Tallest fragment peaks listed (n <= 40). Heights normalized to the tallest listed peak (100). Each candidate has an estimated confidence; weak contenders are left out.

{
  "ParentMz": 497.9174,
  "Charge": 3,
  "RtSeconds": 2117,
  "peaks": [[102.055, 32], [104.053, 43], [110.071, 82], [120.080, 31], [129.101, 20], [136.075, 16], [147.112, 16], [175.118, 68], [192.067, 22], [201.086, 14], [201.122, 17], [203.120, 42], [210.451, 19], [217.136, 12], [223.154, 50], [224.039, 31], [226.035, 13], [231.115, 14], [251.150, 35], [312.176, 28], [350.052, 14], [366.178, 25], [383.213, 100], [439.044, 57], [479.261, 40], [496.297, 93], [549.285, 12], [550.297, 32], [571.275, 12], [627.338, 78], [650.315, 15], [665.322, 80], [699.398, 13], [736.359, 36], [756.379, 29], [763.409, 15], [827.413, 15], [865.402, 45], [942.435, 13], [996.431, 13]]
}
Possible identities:
  HIDLADAEMLAHR: 99%
Mods: none
Theoretical neutral mass: 1490.7300 Da
Precursor error: +0.3 ppm
Matched intensity: 71%
Backbone bonds with an ion: 11 of 12
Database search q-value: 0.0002
Order taken from the database: H1-I2
Annotation: [(175.118, "y1 +R"), (312.176, "y2 +H"), (383.213, "y3 +A"), (496.297, "y4 +L"), (627.338, "y5 +M"), (756.379, "y6 +E"), (827.413, "y7 +A"), (942.435, "y8 +D"), (251.150, "b2 +HI"), (366.178, "b3 +D"), (479.261, "b4 +L"), (550.297, "b5 +A"), (665.322, "b6 +D"), (736.359, "b7 +A"), (865.402, "b8 +E"), (650.315, "b12-H2O++"), (223.154, "a2"), (201.086, "int(AE)"), (102.055, "E immonium"), (104.053, "M immonium"), (110.071, "H immonium")]

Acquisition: The digestion used trypsin. The data come from Q Exactive HF.